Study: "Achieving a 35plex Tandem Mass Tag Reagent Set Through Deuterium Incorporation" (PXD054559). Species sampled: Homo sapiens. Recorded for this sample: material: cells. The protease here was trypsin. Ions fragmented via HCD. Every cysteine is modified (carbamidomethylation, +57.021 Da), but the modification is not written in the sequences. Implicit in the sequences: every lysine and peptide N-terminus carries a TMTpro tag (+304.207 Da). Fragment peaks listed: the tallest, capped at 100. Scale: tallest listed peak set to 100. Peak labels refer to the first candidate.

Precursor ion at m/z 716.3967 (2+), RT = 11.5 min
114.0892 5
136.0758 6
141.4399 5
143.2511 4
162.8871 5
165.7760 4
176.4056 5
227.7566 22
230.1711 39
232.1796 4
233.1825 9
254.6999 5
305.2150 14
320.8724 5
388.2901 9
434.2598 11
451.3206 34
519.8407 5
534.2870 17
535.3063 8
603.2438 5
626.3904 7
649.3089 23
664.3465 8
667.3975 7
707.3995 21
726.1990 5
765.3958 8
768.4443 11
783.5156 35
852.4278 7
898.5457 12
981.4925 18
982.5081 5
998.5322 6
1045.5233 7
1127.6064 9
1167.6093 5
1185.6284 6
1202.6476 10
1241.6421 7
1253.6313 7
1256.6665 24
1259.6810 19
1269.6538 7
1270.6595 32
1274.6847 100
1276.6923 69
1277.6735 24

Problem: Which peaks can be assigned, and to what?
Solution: cleaved tag (305.22) | b(1) (434.26) | y(1) (451.32) | b(2) (535.31) | b(3) (664.35) | y(3) (667.40) | b(4) (765.40) | y(4) (768.44) | b(5) (852.43) | y(6) (998.53)

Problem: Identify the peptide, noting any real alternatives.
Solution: ETETSEK
Confidence: 0.98

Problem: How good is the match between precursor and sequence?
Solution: From the calculated m/z, 716.3948, an error of +2.7 ppm follows.

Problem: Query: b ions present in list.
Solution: b1, b2, b3, b4 and b5.